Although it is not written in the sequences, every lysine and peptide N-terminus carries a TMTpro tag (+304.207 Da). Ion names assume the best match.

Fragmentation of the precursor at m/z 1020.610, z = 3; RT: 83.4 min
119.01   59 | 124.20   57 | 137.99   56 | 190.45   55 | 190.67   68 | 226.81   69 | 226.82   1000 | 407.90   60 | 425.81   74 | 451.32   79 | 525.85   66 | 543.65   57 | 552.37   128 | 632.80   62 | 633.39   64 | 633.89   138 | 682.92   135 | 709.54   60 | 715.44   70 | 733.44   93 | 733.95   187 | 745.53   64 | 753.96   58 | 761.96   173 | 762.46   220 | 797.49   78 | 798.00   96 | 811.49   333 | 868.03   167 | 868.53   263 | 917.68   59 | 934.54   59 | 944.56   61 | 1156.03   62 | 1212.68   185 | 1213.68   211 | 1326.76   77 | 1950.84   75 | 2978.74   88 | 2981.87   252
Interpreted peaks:
451.32	y1 +K
552.37	y2 +T
715.44	y3 +Y
1212.68	y8
425.81	b2 2+ +KL
633.39	b6 2+
682.92	b7 2+ +V
733.44	b8 2+ +T
761.96	b9 2+ +G
811.49	b10 2+ +V
868.03	b11 2+ +L
762.46	b9 2+ iso1
868.53	b11 2+ iso1
1213.68	y8 iso1
Assignment: KLAQSEVTGVLLPTADLYTK
Reliability: 99%
Cleavages seen: 11 of 19
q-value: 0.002
Observed mass: 3058.808 Da
Order not fixed by the main ion series: K1-L2, A3-E6, P13-L17

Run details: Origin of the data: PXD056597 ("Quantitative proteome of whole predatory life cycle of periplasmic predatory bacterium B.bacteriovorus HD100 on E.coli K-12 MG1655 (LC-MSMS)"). The sample originates from Bdellovibrio bacteriovorus HD100. The sample: strain: HD100 and K-12 MG1655; material: cell pellet; genotype: wild type; medium: Ca/HEPES buffer. The protease used was trypsin. Data acquired on Orbitrap Fusion Lumos.